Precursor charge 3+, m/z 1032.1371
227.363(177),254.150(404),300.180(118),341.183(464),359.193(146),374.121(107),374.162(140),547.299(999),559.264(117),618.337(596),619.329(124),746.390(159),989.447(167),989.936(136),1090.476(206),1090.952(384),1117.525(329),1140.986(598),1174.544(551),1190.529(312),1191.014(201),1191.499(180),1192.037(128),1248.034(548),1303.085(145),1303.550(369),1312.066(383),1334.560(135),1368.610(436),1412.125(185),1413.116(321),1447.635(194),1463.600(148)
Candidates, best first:
  LSASLQDVTSDRESAAEC[Carbamidomethyl]GPC[Carbamidomethyl]NQAPQFR [confident]
Modifications: carbamidomethylation on C18 and carbamidomethylation on C21
Calculated monoisotopic mass: 3093.3880 Da
Precursor mass error: +0.5 ppm
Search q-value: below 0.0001
Order taken from the database: L1-S2, S10-D11, R12-A16, P20-N22, P25-R28
Interpreted peaks: y4 547.30 | y5 618.34 | y6 746.39 | y9^2 559.26 | y10 1174.54 | y11 1334.56 | y12 1463.60 | y19^2 1090.48 | y20^2 1140.99 | y21^2 1190.53 | y22^2 1248.03 | y23^2 1312.07 | y24^2 1368.61 | y25^2 1412.13 | y26^2 1447.64 | b4 359.19 | b11 1117.53 | b19^2 989.45 | y23-NH3^2 1303.55 | b3-H2O 254.15 | b4-H2O 341.18

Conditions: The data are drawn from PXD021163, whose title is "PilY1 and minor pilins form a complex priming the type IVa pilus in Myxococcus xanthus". organism=Myxococcus xanthus DK 1622. Digestion protease: trypsin. Data acquired on Q Exactive.